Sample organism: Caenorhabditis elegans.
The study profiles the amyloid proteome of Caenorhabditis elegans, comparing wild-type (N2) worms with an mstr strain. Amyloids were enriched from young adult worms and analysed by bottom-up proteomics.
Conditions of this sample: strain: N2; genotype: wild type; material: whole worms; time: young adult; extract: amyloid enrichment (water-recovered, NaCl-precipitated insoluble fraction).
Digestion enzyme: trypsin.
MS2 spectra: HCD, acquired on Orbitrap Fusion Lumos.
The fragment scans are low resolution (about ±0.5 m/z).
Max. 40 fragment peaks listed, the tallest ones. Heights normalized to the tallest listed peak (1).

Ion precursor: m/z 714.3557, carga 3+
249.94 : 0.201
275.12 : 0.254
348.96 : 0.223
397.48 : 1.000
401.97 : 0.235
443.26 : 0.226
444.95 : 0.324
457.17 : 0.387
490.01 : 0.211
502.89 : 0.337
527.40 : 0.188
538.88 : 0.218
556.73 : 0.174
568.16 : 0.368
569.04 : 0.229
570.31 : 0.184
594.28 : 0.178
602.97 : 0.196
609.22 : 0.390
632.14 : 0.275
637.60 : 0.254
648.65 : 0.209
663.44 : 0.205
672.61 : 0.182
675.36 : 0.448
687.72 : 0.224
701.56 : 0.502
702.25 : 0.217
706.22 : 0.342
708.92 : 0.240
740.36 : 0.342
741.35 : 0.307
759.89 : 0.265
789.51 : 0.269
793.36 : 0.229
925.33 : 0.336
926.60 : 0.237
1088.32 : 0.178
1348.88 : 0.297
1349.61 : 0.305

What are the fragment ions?
457.17,y4+
740.36,y7+ +PSV
925.33,y10+ +GGA
275.12,b2+ +HH
568.16,b4+ +RH
397.48,b6++ +PQ
527.40,b8++ +PY
609.22,b9++ +Y
637.60,b10++ +G
701.56,b12++ +GA
793.36,b6+ or b14++

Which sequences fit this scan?
HHRHPQPYYGGAPSVPANR - 99%

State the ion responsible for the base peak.
The annotation at m/z 397.48 is b6++, which stands for the first 6 residues (HHRHPQ), charge 2+.

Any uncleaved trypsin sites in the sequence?
1 found, after R3.